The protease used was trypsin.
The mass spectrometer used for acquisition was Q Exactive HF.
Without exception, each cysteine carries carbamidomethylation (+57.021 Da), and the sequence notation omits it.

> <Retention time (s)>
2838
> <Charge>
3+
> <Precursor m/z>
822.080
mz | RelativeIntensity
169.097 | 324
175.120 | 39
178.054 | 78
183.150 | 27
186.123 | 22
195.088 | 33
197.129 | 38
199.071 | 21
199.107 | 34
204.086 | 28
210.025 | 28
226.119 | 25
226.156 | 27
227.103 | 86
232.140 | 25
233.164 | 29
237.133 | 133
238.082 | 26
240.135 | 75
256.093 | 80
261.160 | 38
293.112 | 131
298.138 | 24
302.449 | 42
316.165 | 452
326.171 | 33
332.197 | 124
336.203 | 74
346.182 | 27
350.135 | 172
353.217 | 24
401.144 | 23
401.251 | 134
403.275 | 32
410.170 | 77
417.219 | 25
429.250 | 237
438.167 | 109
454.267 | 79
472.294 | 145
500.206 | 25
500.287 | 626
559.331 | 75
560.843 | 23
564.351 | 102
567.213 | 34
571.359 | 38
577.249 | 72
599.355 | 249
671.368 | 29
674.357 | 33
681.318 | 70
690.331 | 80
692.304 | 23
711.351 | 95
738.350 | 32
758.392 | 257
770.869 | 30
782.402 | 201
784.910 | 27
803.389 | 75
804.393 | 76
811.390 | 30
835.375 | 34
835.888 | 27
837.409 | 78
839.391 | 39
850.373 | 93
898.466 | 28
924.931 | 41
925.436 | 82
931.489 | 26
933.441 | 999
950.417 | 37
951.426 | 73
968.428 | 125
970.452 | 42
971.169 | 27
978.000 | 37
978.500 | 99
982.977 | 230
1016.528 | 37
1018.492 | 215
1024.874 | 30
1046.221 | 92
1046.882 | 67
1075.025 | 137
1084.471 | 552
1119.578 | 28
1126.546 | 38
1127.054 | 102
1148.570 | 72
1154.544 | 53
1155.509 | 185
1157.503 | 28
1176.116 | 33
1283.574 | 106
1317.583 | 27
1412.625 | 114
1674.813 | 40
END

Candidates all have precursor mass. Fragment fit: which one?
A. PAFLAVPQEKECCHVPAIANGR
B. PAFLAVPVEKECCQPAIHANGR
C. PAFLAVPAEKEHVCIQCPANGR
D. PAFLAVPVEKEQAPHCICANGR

Choose D, PAFLAVPVEKEQAPHCICANGR. In terms of matched b and y ions, the counts are 15 for A, 18 for B, 14 for C and 23 for D.

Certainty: 0.99
Peaks accounted for:
b2: 169.097
y1: 175.120
internal-VP: 197.129
y2: 232.140
internal-FL-CO: 233.164
internal-FL: 261.160
b3: 316.165
internal-PVE: 326.171
internal-AFL: 332.197
y3: 346.182
a4: 401.251
y4: 417.219
b4: 429.250
internal-PVEK: 454.267
a5: 472.294
b5: 500.287
a6: 571.359
y5: 577.249
b6: 599.355
y6: 690.331
y13(2+): 770.869
y14(2+): 835.375
y7: 850.373
y16-NH3(2+): 924.931
y16-NH3(2+) iso1: 925.436
y16(2+): 933.441
y17(2+): 982.977
y18(2+): 1018.492
y19(2+): 1075.025
y9: 1084.471
y20(2+): 1148.570
y10: 1155.509
y11: 1283.574
y12: 1412.625